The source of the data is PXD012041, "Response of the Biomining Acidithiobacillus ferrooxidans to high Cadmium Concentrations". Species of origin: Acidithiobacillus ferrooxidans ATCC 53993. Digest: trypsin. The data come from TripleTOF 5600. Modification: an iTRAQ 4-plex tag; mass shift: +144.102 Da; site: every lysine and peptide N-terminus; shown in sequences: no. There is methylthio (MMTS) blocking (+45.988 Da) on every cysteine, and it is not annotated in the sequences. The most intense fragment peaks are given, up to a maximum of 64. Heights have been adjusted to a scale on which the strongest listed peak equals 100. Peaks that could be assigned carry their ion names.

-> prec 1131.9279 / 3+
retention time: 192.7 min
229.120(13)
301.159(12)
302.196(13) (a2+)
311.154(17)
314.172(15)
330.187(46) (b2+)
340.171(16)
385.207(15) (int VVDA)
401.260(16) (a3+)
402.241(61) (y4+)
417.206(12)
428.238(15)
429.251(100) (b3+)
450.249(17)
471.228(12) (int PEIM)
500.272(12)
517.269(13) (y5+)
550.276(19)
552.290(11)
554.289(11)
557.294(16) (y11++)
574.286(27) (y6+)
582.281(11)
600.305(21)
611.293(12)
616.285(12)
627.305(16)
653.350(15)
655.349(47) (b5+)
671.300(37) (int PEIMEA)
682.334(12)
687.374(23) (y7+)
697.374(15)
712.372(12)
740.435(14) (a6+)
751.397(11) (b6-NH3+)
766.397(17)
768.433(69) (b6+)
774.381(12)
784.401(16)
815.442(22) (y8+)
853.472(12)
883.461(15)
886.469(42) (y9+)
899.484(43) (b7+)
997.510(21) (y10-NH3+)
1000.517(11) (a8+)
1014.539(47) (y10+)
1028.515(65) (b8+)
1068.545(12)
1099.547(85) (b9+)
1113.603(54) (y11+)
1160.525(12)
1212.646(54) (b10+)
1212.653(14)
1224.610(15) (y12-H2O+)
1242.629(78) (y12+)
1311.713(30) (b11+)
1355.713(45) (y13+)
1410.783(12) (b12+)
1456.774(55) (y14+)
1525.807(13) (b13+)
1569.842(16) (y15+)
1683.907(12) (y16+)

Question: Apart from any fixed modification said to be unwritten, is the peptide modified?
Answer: No, none to report.

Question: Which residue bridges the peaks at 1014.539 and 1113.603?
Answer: Measured gap 99.064 versus residue mass 99.068: a match to valine (V).

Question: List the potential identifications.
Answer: GQVPEIMEAIVVDANNLTIEVQAQLGDGVAR
Assignment confidence: confident

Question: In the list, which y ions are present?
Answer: y4, y5, y6, y7, y8, y9, y10, y11, y12, y13, y14, y15 and y16.